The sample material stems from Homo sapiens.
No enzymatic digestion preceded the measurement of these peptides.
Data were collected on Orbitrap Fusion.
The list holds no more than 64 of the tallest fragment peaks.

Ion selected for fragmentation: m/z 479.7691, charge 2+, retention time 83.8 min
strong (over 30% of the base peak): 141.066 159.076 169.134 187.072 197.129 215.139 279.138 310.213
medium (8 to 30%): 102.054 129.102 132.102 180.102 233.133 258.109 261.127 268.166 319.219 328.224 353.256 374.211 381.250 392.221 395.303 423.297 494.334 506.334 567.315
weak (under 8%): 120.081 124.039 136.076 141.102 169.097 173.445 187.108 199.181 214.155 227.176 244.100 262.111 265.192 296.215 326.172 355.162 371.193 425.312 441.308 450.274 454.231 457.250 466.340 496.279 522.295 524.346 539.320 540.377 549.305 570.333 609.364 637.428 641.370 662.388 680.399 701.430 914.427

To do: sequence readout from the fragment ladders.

Precursor at m/z 479.7691 and 2+, hence neutral mass 957.524 Da.

For the y series, read from the C-terminus and start from water plus a proton (19.018):
y1 132.102: +113.084 = L/I
y2 279.138: +147.036 = M(+15.99)
y3 392.221: +113.083 = L/I
y 701.430: +309.209 = a stretch that the mass alone does not identify
Step from the last y ion to MH+: 257.10 = a gap that fits A + W, or E + Q (order open)

Stepping through the b ions from the N-terminus, beginning from a proton (1.007):
b 187.072: +186.065 = a gap that fits W, or A + D, or E + G (order open)
b 258.109: +71.037 = A
b 355.162: +97.053 = P
b 454.231: +99.069 = V
b 567.315: +113.084 = L/I
b 680.399: +113.084 = L/I
Subtracting water and the last b ion from MH+: 260.12 = a gap that fits L/I + M(+15.99), or P + Y (order open)

These singly charged ions give only part of the sequence: [gap 186.065]APVLLM[+15.9949]L. Leu and Ile weigh the same, so both are written L.

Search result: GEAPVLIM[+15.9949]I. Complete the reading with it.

The gap of 186.065 is GE, calculated 186.064.
The whole peptide comes to 957.521 Da, against 957.524 measured.

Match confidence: 0.99
Ions assigned: 102.054 (immonium E) | 132.102 (y1) | 159.076 (a2) | 187.072 (b2) | 215.139 (y2-CH4SO) | 258.109 (b3) | 261.127 (y2-H2O) | 268.166 (int(APV)) | 279.138 (y2) | 310.213 (int(PVL)) | 328.224 (y3-CH4SO) | 355.162 (b4) | 374.211 (y3-H2O) | 381.250 (int(APVL)) | 392.221 (y3) | 423.297 (int(PVLI)) | 441.308 (y4-CH4SO) | 454.231 (b5) | 539.320 (a6) | 540.377 (y5-CH4SO) | 549.305 (b6-H2O) | 567.315 (b6) | 570.333 (int(PVLIM[+15.9949])) | 637.428 (y6-CH4SO) | 662.388 (b7-H2O) | 680.399 (b7) | 701.430 (y6)